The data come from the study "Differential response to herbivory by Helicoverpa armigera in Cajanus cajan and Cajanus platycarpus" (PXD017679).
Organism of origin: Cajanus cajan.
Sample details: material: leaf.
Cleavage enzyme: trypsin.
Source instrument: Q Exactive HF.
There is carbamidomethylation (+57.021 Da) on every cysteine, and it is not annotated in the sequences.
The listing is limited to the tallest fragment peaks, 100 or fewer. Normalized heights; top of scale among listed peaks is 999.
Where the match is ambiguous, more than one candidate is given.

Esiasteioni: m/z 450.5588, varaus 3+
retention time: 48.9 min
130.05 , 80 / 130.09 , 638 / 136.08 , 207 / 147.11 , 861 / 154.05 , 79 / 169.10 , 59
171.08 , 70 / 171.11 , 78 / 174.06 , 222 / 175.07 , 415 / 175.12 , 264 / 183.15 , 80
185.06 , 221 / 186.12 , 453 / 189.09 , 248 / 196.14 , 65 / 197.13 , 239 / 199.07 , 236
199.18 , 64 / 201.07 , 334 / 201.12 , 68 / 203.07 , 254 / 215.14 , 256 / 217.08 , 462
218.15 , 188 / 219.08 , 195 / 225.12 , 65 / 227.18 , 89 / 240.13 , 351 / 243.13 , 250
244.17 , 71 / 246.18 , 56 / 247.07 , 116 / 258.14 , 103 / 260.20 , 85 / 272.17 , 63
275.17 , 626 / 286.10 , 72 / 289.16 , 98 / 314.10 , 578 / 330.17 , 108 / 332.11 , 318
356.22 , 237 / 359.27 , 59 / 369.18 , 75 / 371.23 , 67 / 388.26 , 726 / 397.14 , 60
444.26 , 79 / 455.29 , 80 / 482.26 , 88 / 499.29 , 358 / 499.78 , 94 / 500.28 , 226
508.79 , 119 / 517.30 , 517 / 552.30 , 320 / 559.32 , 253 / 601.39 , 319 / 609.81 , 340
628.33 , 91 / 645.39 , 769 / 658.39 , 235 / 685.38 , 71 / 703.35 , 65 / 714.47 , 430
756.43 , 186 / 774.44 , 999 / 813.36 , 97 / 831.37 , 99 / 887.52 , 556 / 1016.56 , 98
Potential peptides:
1. MDSELEKEIGAK, almost certain, 99%
Modifications: none
Precursor mass error: +0.1 ppm
Explained intensity: 69%
Bond coverage: 11 of 11
Protein: Formate dehydrogenase, mitochondrial (KK1_039437, A0A151R9F0)
Precursor neutral mass: 1348.655 Da
Peaks accounted for: [(774.44, "y7"), (147.11, "y1"), (645.39, "y6"), (388.26, "y4"), (130.09, "y1-NH3"), (275.17, "y3"), (314.10, "internal DSE-H2O"), (887.52, "y8"), (517.30, "y5"), (217.08, "internal SE"), (175.07, "internal DS-CO"), (499.29, "y5-H2O"), (609.81, "y11++"), (552.30, "y10++"), (332.11, "internal DSE"), (215.14, "internal EL-CO"), (203.07, "internal DS"), (243.13, "internal EL"), (189.09, "internal SE-CO"), (199.07, "internal SE-H2O"), (500.28, "y5-NH3"), (185.06, "internal DS-H2O"), (219.08, "a2"), (218.15, "y2"), (756.43, "y7-H2O"), (508.79, "y9++"), (247.07, "b2"), (330.17, "internal SEL"), (258.14, "y3-NH3"), (1016.56, "y9"), (499.78, "y9-H2O++"), (444.26, "y8++"), (171.11, "internal IG"), (201.12, "y2-NH3"), (371.23, "y4-NH3"), (225.12, "internal EL-H2O")]